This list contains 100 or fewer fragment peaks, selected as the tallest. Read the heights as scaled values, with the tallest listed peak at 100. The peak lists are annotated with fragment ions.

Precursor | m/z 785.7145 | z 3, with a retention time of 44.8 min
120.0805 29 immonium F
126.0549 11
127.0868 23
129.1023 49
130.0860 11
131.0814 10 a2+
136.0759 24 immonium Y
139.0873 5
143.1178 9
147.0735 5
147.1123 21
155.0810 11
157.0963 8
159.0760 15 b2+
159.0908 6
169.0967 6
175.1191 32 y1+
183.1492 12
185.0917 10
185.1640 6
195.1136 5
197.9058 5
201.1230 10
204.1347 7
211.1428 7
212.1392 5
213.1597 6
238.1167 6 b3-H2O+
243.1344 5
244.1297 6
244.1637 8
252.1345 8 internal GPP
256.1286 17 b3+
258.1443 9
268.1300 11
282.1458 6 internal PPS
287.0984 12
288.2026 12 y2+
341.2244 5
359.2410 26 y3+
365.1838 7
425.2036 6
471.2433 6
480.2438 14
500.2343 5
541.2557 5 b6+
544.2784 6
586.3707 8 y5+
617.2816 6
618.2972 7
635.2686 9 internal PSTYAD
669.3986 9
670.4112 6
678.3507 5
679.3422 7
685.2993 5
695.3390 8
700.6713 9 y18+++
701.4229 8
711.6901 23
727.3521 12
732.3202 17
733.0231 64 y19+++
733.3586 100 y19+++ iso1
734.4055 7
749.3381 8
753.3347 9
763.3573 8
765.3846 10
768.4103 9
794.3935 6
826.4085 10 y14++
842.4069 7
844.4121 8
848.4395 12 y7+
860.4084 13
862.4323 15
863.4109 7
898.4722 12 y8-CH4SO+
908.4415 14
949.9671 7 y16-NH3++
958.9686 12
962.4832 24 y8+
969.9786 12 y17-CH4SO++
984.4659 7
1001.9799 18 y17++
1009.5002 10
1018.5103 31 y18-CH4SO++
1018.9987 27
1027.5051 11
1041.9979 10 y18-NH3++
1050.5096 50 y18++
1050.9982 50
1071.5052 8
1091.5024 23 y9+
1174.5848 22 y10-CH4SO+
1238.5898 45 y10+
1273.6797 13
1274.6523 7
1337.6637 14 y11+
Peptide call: TGPPSTYADKVFENDM[Oxidation]NIALR, near certain
Formula: C102H159N27O35S; Calculated monoisotopic mass: 2354.1213 Da; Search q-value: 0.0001; Precursor neutral mass: 2354.122 Da

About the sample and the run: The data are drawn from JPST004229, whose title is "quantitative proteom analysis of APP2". The origin of the sample is Arabidopsis thaliana. The protease used was trypsin. MS instrument: Orbitrap Exploris 480 | fragmentation: HCD.